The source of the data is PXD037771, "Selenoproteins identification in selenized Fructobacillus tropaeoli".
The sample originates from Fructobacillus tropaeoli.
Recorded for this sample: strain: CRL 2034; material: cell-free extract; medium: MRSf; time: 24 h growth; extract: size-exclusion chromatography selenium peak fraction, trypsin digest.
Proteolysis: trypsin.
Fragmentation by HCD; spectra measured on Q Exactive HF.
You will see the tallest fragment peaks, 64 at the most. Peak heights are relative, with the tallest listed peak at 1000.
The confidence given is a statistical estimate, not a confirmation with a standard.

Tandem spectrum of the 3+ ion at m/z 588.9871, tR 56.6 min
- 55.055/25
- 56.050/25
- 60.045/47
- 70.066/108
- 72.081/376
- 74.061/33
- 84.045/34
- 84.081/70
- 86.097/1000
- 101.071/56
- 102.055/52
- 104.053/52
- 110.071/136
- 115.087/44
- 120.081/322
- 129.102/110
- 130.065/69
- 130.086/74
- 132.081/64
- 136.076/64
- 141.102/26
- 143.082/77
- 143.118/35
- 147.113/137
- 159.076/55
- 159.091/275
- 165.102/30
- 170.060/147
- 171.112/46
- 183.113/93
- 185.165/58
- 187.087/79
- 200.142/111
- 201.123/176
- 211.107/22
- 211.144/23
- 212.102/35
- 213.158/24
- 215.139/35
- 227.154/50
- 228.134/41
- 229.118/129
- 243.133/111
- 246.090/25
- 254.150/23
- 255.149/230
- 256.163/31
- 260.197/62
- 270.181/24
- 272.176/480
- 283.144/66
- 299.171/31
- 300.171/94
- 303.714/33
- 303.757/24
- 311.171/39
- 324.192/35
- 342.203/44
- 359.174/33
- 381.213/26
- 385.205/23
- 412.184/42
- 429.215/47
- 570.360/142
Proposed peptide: WIEVLGAGMTHPNVLK, 90%
Modifications: none | Formula: C81H129N21O21S | Calculated monoisotopic mass: 1763.9393 Da | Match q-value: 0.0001 | From protein: Phenylalanine--tRNA ligase alpha subunit (pheS, A0A3F3HGZ0) | Location: 284-299 | Taxon: Fructobacillus tropaeoli
Identified fragments:
- 55.055/25 [n/a]
- 56.050/25 [n/a]
- 60.045/47 [n/a]
- 70.066/108 [immonium P]
- 72.081/376 [immonium V]
- 74.061/33 [y1^2]
- 84.045/34 [immonium E-18]
- 84.081/70 [immonium K-17]
- 86.097/1000 [immonium L/I]
- 101.071/56 [n/a]
- 102.055/52 [immonium E]
- 104.053/52 [immonium M]
- 110.071/136 [immonium H]
- 115.087/44 [n/a]
- 120.081/322 [n/a]
- 129.102/110 [y1-18]
- 130.065/69 [n/a]
- 130.086/74 [y1-17]
- 132.081/64 [n/a]
- 136.076/64 [n/a]
- 141.102/26 [n/a]
- 143.082/77 [n/a]
- 143.118/35 [int. LG-28]
- 147.113/137 [y1]
- 159.076/55 [n/a]
- 159.091/275 [immonium W]
- 165.102/30 [n/a]
- 170.060/147 [n/a]
- 171.112/46 [int. LG]
- 183.113/93 [n/a]
- 185.165/58 [int. VL-28]
- 187.087/79 [n/a]
- 200.142/111 [n/a]
- 201.123/176 [int. EV-28]
- 211.107/22 [int. EV-18]
- 211.144/23 [n/a]
- 212.102/35 [int. PN]
- 213.158/24 [int. VL]
- 215.139/35 [int. IE-28]
- 227.154/50 [n/a]
- 228.134/41 [n/a]
- 229.118/129 [int. EV]
- 243.133/111 [int. IE]
- 246.090/25 [n/a]
- 254.150/23 [n/a]
- 255.149/230 [n/a]
- 256.163/31 [n/a]
- 260.197/62 [y2]
- 270.181/24 [int. VLG]
- 272.176/480 [a2]
- 283.144/66 [n/a]
- 299.171/31 [int. LGAG]
- 300.171/94 [b2]
- 303.714/33 [n/a]
- 303.757/24 [n/a]
- 311.171/39 [int. PNV]
- 324.192/35 [int. IEV-18]
- 342.203/44 [int. IEV]
- 359.174/33 [n/a]
- 381.213/26 [n/a]
- 385.205/23 [n/a]
- 412.184/42 [n/a]
- 429.215/47 [b3]
- 570.360/142 [y5]